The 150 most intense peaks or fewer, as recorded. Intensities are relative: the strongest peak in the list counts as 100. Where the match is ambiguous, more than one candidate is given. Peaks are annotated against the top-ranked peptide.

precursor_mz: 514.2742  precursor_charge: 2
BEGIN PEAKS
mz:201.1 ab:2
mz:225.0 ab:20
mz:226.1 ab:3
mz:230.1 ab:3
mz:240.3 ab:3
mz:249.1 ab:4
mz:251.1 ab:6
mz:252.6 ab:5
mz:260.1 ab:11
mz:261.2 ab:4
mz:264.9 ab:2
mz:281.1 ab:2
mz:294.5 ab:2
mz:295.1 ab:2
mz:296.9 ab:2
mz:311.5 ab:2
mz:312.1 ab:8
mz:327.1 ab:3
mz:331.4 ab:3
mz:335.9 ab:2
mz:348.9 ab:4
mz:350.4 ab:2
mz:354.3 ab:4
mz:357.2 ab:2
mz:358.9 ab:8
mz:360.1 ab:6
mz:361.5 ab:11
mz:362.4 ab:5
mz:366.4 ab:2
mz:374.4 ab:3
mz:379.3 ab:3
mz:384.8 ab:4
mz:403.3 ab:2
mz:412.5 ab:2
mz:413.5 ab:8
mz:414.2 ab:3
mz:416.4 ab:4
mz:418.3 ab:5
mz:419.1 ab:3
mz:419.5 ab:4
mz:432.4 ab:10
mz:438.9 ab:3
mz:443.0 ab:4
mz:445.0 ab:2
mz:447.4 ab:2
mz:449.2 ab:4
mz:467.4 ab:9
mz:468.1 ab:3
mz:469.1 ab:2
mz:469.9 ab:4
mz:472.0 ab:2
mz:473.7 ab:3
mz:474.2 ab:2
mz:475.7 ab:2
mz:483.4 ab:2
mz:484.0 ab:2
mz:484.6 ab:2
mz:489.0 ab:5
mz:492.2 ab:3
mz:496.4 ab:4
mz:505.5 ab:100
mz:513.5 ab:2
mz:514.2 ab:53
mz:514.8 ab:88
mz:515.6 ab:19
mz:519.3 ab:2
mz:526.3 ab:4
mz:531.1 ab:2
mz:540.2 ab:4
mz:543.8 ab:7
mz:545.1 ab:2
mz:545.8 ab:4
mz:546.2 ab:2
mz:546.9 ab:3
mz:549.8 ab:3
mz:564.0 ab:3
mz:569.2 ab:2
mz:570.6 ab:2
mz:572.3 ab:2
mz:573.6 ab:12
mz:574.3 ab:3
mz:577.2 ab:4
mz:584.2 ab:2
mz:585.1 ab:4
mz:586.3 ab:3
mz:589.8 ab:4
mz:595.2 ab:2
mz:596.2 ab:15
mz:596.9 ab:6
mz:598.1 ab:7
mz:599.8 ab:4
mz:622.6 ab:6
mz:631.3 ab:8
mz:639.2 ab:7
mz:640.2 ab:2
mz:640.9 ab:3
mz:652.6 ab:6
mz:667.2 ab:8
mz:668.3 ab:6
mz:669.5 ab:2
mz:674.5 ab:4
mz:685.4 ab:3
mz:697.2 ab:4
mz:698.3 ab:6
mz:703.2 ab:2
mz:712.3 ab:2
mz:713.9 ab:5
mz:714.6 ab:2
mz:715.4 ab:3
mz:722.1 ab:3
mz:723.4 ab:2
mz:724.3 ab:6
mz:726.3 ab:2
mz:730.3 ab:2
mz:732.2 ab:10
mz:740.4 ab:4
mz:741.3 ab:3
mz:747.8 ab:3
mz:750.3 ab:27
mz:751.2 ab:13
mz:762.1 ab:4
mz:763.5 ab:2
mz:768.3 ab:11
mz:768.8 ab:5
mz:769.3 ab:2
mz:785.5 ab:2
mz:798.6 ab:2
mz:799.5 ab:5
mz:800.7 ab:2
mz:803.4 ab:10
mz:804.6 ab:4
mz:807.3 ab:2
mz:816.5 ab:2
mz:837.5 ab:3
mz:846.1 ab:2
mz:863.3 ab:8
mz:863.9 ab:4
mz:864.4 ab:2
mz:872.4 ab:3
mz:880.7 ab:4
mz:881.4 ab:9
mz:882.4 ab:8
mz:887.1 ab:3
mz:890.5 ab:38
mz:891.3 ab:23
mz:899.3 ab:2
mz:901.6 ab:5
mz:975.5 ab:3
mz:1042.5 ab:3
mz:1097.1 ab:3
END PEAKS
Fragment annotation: y2 +LK = 260.1, y3 +T = 361.5, y4 +A = 432.4, y6 +LE = 674.5, y7 +E = 803.4, y8 +S = 890.5, b2 +HS = 225.0, b4 +EL = 467.4, b5 +E = 596.2, b6 +A = 667.2, b7 +T = 768.3, b8 +L = 881.4, b4-H2O = 449.2, b7-H2O = 750.3, precursor-H2O++ = 505.5, b7-H2O isotope = 751.2
Proposed sequence: HSELEATLK (very strong, 99%)
Elemental formula: C44H74N12O16
Error: -0.7 ppm
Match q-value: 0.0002
Precursor neutral mass: 1026.534 Da

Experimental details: The sample analysed here came from Arabidopsis thaliana. Conditions of this sample: genotype: DCS5 overexpression (YFP tag); treatment: immunoprecipitation bait DCS5 (YFP tag). The enzyme used for digestion was trypsin. Instrument: Orbitrap Fusion (fragmentation by HCD). Low-resolution MS/MS; allow 0.5 m/z on fragment masses.